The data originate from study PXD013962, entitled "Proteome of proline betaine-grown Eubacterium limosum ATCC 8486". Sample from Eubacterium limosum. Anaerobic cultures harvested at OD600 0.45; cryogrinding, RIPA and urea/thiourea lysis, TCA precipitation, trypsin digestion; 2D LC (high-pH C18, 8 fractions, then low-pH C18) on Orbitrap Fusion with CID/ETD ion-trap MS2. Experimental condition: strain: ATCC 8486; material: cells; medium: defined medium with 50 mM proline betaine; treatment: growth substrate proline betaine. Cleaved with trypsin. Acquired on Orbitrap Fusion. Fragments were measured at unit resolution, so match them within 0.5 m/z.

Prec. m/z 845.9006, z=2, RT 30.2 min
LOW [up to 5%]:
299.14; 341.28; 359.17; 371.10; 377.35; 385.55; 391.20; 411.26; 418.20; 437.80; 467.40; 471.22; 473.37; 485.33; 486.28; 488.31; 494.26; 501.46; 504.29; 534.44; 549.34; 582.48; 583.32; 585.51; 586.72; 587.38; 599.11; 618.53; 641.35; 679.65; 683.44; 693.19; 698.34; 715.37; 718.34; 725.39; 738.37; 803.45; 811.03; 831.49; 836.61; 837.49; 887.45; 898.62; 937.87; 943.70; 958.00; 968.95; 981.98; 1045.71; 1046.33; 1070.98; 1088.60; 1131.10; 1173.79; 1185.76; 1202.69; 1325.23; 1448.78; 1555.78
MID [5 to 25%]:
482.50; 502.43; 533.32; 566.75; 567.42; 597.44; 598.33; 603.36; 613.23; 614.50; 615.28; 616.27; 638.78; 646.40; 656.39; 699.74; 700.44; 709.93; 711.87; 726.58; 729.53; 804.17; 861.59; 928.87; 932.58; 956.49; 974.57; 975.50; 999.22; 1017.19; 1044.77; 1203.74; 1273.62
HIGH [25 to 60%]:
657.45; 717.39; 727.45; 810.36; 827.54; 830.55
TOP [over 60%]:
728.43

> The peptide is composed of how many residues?
Number of residues: 15.

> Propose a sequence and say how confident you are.
LEDC[Carbamidomethyl]ETILALDGEGR
Certainty: confident, 99%

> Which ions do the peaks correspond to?
418.20 [y4] | 533.32 [y5] | 534.44 [y5 iso1] | 646.40 [y6] | 700.44 [y7-NH3] | 717.39 [y7] | 718.34 [y7 iso1] | 830.55 [y8] | 831.49 [y8 iso1] | 861.59 [b7] | 943.70 [y9] | 956.49 [b8-H2O] | 974.57 [b8] | 975.50 [b8 iso1] | 1044.77 [y10] | 1173.79 [y11] | 1273.62 [b11] | 1448.78 [y13]

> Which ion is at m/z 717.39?
That peak, m/z 717.39, is y7: the last 7 residues (ALDGEGR), charge 1+.

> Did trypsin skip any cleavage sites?
No site was missed.

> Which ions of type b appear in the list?
b7, b8 and b11.